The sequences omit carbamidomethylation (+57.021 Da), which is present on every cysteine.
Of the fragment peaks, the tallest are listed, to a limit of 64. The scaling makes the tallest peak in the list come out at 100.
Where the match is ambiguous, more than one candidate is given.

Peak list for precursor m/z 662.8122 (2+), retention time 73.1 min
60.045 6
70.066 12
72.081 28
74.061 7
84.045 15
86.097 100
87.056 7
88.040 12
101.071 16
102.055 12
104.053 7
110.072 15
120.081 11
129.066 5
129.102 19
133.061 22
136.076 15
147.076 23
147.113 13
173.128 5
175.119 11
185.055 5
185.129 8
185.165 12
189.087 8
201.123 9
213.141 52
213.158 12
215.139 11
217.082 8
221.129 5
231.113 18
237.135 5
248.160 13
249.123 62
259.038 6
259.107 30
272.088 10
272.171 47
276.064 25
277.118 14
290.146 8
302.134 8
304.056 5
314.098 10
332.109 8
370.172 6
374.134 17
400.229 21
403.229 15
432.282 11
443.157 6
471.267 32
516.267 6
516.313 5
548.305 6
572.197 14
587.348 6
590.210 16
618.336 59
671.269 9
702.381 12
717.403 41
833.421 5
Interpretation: EFDDTVFAQPR
Confidence: firm, 99%
PTMs: none
Formula: C59H85N15O20
Explained intensity: 46%
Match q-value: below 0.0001
Protein match: Fatty acid synthase subunit beta, fungi type (CNAG_02099, J9VVH4)
Position in protein: 877-887
Measured neutral mass: 1323.610 Da
Residues the ladder does not order: E1-F2, D3-T5
Interpreted peaks: 249.123 [a2] | 618.336 [y5] | 272.171 [y2] | 717.403 [y6] | 471.267 [y4] | 259.107 [b2-H2O] | 72.081 [immonium V] | 400.229 [y3] | 374.134 [b3-H2O] | 590.210 [b5-H2O] | 101.071 [immonium Q] | 84.045 [immonium E-H2O] | 277.118 [b2] | 102.055 [a1] | 70.066 [immonium P] | 88.040 [immonium D] | 175.119 [y1] | 120.081 [immonium F] | 314.098 [int(DDT-H2O)] | 332.109 [int(DDT)] | 74.061 [immonium T]

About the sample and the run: The sample was prepared from Cryptococcus neoformans VNI. The sample: strain: clinical isolate 2807 (VNI); material: cytoplasmic protein extract of yeast cells; medium: minimal medium. Proteolytic enzyme: trypsin. Spectra from Q Exactive HF.